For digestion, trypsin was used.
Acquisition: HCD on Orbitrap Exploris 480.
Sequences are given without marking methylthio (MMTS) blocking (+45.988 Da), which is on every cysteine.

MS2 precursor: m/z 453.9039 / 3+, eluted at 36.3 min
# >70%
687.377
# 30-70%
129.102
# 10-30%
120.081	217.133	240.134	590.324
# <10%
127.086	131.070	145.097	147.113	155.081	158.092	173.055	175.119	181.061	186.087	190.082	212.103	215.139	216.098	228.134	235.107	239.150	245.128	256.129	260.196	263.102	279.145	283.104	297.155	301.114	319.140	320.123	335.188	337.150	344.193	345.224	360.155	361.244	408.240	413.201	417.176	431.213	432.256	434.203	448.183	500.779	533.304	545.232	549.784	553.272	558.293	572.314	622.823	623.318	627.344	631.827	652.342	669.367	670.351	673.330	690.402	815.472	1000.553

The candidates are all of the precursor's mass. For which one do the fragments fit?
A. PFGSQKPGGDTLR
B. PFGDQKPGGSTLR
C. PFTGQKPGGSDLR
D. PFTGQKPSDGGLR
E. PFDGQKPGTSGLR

The peptide is PFDGQKPGTSGLR (E). Tally of matched b and y ions: 4 for A, 13 for B, 4 for C, 5 for D and 18 for E.

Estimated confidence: 99%
Peak identities:
- y7, 687.377
- a2, 217.133
- y6, 590.324
- immonium F, 120.081
- y8, 815.472
- y12++, 631.827
- int FD, 263.102
- y1, 175.119
- y11++, 558.293
- y7++, 344.193
- y8++, 408.240
- y7-H2O, 669.367
- b3, 360.155
- b2, 245.128
- y5, 533.304
- y4, 432.256
- int GQ, 186.087
- y10++, 500.779
- int DGQ, 301.114
- int PGT, 256.129
- y7-NH3, 670.351
- int DG, 173.055
- y7-H2O++, 335.188
- int FDGQ, 448.183
- int PG, 155.081
- y12-NH3++, 623.318
- int FDG, 320.123
- int FD-CO, 235.107
- y11-NH3++, 549.784
- y1-NH3, 158.092
- b6, 673.330
- b4, 417.176
- y10, 1000.553
- y12-H2O++, 622.823
- y6-H2O, 572.314
- y3, 345.224
- b5, 545.232
- int PG-CO, 127.086